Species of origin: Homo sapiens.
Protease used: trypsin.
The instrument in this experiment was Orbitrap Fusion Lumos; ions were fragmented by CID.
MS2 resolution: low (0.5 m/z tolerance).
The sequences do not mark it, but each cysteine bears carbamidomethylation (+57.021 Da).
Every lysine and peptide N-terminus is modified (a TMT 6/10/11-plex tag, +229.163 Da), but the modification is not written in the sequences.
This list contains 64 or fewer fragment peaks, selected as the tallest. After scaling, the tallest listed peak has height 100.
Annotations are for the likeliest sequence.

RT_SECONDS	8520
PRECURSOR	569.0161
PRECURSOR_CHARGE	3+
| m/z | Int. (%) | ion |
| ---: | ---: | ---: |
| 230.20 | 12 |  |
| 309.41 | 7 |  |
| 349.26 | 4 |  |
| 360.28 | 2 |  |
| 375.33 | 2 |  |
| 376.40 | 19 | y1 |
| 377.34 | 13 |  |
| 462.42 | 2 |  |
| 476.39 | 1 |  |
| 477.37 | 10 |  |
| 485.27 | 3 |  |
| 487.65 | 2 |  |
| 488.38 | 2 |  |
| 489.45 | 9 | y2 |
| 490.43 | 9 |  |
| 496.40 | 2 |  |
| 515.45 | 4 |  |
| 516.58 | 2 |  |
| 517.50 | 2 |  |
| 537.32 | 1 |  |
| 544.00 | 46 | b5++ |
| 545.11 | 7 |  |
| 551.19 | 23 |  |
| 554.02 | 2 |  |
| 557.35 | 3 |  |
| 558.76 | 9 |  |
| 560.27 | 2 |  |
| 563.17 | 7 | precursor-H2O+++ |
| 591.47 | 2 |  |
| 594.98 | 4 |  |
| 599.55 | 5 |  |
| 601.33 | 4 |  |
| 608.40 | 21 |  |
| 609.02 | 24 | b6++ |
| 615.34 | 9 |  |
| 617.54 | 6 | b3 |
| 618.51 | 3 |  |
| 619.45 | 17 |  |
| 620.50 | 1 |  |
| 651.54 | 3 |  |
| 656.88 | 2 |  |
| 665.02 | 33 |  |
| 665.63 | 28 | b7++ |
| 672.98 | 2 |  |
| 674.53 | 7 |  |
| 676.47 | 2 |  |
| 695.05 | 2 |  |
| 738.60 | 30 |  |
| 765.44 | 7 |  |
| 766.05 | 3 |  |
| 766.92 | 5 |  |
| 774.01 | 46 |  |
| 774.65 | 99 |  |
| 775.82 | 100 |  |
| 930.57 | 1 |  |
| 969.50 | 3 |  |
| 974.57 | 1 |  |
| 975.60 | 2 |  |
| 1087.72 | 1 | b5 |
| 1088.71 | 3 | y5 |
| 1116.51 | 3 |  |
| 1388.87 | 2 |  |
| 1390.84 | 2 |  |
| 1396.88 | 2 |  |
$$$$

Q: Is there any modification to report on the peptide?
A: Modifications to report: none.

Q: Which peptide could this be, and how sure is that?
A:
1) EEELKELK (confidence 0.98)

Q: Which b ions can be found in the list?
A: b3, b5, b6 and b7.

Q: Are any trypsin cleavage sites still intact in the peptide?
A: Yes, 1: after K5.